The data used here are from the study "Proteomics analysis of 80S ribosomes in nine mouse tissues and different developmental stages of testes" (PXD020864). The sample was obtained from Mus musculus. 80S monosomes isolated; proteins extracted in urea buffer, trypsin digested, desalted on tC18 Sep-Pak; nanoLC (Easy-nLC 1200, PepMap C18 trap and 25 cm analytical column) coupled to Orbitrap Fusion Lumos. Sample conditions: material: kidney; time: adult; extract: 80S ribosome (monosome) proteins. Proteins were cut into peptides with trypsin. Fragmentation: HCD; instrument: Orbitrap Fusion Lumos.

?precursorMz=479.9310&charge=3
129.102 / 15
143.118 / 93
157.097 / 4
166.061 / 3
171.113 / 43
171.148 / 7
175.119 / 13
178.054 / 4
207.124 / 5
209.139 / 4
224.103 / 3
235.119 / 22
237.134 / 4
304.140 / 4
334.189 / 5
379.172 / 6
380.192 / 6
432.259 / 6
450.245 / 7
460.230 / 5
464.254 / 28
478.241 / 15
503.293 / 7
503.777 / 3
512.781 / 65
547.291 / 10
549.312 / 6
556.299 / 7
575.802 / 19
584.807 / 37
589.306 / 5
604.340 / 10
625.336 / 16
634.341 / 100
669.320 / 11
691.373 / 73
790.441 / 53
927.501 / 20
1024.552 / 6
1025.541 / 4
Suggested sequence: AVVGSPHVSTASAVR
ID confidence: 0.99
Modifications: none
Precursor mass error: -1.7 ppm
Share of listed intensity explained: 89%
Bonds covered: 12 of 14
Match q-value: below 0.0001
Order not shown by the fragments: A1-V2, A13-V14
Assigned peaks:
129.102 / 15 <int. VG-CO>
143.118 / 93 <a2>
157.097 / 4 <int. VG>
166.061 / 3 <?>
171.113 / 43 <b2>
171.148 / 7 <?>
175.119 / 13 <y1>
178.054 / 4 <?>
207.124 / 5 <int. PH-CO>
209.139 / 4 <int. HV-CO>
224.103 / 3 <?>
235.119 / 22 <int. PH>
237.134 / 4 <int. HV>
304.140 / 4 <?>
334.189 / 5 <int. PHV>
379.172 / 6 <int. GSPH>
380.192 / 6 <?>
432.259 / 6 <y4>
450.245 / 7 <?>
460.230 / 5 <?>
464.254 / 28 <y9^2+>
478.241 / 15 <?>
503.293 / 7 <y5>
503.777 / 3 <?>
512.781 / 65 <y10^2+>
547.291 / 10 <b12^2+>
549.312 / 6 <?>
556.299 / 7 <y11^2+>
575.802 / 19 <y12-H2O^2+>
584.807 / 37 <y12^2+>
589.306 / 5 <?>
604.340 / 10 <y6>
625.336 / 16 <y13-H2O^2+>
634.341 / 100 <y13^2+>
669.320 / 11 <?>
691.373 / 73 <y7>
790.441 / 53 <y8>
927.501 / 20 <y9>
1024.552 / 6 <y10>
1025.541 / 4 <?>